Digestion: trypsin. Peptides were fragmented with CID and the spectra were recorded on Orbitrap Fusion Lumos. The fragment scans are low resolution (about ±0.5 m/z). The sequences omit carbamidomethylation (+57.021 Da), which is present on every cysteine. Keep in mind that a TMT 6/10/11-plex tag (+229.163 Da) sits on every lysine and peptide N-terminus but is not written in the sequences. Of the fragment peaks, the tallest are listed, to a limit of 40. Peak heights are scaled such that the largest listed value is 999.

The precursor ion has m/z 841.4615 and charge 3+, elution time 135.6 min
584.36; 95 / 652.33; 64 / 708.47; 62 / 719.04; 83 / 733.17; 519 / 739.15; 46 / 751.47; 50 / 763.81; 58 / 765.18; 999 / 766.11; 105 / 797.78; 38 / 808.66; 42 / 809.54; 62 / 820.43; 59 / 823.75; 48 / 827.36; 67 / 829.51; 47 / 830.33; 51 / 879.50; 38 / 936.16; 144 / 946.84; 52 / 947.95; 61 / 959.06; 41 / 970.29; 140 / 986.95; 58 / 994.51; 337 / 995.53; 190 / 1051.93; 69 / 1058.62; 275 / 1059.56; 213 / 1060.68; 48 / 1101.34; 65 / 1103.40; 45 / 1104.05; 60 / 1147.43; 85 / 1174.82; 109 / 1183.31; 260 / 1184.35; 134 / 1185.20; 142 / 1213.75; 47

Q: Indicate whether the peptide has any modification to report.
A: No, there is none to report.

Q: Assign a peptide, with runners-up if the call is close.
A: SSFTVQDLKPFTEYVFR
Confidence in the match: very high, 99%

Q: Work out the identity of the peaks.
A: 584.36 -> y4; 652.33 -> b4; 708.47 -> y9(2+); 733.17 -> b9(2+); 751.47 -> b5; 765.18 -> y10(2+); 879.50 -> b6; 936.16 -> y13(2+); 970.29 -> b13(2+); 994.51 -> b7; 995.53 -> b7 iso1; 1058.62 -> y8; 1059.56 -> y8 iso1; 1101.34 -> b15(2+); 1174.82 -> b16(2+)

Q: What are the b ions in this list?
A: b4, b5, b6, b7, b9, b13, b15 and b16.

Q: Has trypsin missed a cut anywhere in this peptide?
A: No, none.

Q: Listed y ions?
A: y4, y8, y9, y10 and y13.

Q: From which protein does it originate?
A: Interleukin-6 receptor subunit beta (IL6ST, P40189), residues 282 to 298.